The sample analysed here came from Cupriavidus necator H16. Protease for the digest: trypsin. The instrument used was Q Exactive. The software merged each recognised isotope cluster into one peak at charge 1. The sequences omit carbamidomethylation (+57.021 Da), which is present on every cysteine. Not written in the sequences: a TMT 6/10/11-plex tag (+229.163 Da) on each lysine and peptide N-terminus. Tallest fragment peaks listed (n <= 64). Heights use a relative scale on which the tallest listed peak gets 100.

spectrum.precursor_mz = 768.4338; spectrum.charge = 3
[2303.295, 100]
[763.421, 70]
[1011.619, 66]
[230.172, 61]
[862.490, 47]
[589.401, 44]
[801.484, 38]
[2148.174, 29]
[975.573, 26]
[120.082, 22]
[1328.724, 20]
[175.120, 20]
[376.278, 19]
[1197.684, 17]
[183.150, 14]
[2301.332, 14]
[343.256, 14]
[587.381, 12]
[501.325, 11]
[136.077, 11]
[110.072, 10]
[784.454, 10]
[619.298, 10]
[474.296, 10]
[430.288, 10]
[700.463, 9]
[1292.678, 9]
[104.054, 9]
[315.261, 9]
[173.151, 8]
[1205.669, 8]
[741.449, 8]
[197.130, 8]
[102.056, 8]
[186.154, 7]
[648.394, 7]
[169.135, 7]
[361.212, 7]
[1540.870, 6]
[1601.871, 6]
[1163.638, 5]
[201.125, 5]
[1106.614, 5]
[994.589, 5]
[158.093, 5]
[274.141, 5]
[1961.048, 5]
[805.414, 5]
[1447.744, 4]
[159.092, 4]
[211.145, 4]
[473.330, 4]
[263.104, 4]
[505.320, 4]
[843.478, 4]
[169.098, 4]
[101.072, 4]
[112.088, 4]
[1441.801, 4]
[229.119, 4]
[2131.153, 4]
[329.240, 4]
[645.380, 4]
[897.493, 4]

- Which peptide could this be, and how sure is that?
  1. LSAFDVIMGEPIPDKGR | 99%

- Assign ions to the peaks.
  102.06 -> imm E | 104.05 -> imm M | 112.09 -> imm R-NH3 | 120.08 -> imm F | 158.09 -> y1-NH3+ | 175.12 -> y1+ | 183.15 -> internal-PI-CO | 211.15 -> internal-PI | 230.17 -> cleaved tag | 263.10 -> internal-FD | 315.26 -> a1+ | 343.26 -> b1+ | 430.29 -> b2+ | 473.33 -> a3+ | 501.33 -> b3+ | 589.40 -> y3+ | 648.39 -> b4+ | 763.42 -> b5+ | 784.45 -> y5-NH3+ | 801.48 -> y5+ | 862.49 -> b6+ | 975.57 -> b7+ | 994.59 -> y7-NH3+ | 1011.62 -> y7+ | 1106.61 -> b8+ | 1163.64 -> b9+ | 1197.68 -> y9+ | 1292.68 -> b10+ | 1328.72 -> y10+ | 1441.80 -> y11+ | 1540.87 -> y12+ | 1961.05 -> y16+ | 2303.30 -> precursor+

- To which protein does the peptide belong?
  Phosphoribosylaminoimidazole-succinocarboxamide synthase (purC, Q0KE53), residues 40 to 56.

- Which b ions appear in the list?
  b1, b2, b3, b4, b5, b6, b7, b8, b9 and b10.

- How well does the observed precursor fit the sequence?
  The mass error is +1.5 ppm, as the calculated m/z is 768.4326.

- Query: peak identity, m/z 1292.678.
  m/z 1292.678 is labelled b10+, which refers to the first 10 residues (LSAFDVIMGE), charge 1+.